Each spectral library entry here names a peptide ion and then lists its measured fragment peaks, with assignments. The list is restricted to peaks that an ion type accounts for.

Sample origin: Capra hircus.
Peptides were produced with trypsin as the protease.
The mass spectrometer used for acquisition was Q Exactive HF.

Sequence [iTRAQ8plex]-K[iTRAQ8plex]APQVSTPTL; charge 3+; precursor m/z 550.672
101.071 (6) immonium Q
132.102 (25) y1
141.103 (4) int. AP-CO
169.097 (3) int. AP
171.113 (29) int. TP-CO
181.098 (6) int. TP-H2O
198.125 (3) int. PQ-CO
199.108 (27) int. TP
215.140 (4) y2-H2O
226.119 (23) int. PQ
233.150 (19) y2
312.192 (3) y3-H2O
325.188 (8) int. PQV
330.203 (26) y3
369.258 (52) b1++
404.777 (100) b2++
453.304 (9) b3++
517.331 (99) b4++
566.866 (23) b5++
601.377 (27) b6-H2O++
610.385 (10) b6++
651.899 (7) b7-H2O++
737.508 (17) b1
780.551 (3) a2
808.547 (13) b2
1033.649 (3) b4
How sure: near certain, 99%

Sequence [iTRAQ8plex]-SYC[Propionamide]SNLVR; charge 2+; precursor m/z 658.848
112.087 (13) immonium R-NH3
136.076 (13) immonium Y
158.093 (17) y1-NH3
175.119 (100) y1
257.161 (12) y2-NH3
274.187 (9) y2
315.167 (9) int. SNL
358.118 (7) int. C[Propionamide]SN-H2O
376.131 (14) int. C[Propionamide]SN
387.272 (11) y3
425.149 (8) int. YC[Propionamide]S
484.288 (7) y4-NH3
501.316 (8) y4
555.307 (20) b2
588.349 (17) y5
701.351 (7) a3
729.349 (13) b3
762.391 (31) y6
798.374 (7) b4-H2O
816.384 (8) b4
902.434 (7) a5
912.409 (10) b5-H2O
925.454 (31) y7
930.427 (43) b5
1043.511 (7) b6
How sure: very likely, 90%

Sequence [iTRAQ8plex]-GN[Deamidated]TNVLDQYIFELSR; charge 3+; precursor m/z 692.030
101.071 (25) immonium Q
112.087 (7) immonium R-NH3
136.076 (92) immonium Y
158.093 (14) y1-NH3
175.119 (51) y1
201.123 (13) int. LS
216.098 (8) int. TN
229.118 (11) int. LD
233.164 (8) int. IF-CO
244.093 (37) int. DQ
245.125 (23) y2-NH3
249.123 (14) int. FE-CO
249.160 (13) int. YI-CO
261.159 (13) int. IF
262.151 (24) y2
264.134 (7) int. QY-CO
277.118 (35) int. FE
277.154 (9) int. YI
292.129 (7) int. QY
357.178 (7) int. LDQ
358.208 (13) y3-NH3
362.230 (25) b1
375.234 (35) y3
390.201 (20) int. IFE
407.154 (17) int. DQY
477.258 (92) b2
486.265 (6) y4-H2O
504.281 (26) y4
560.297 (15) b3-H2O
578.304 (37) b3
634.324 (6) y5-NH3
651.346 (87) y5
674.334 (18) b4-H2O
763.421 (36) a5
764.430 (75) y6
791.417 (100) b5
904.506 (16) b6
927.493 (42) y7
1019.530 (24) b7
1038.528 (17) y8-NH3
1055.555 (23) y8
1147.582 (11) b8
1170.576 (29) y9
1283.654 (13) y10
How sure: near certain, 99%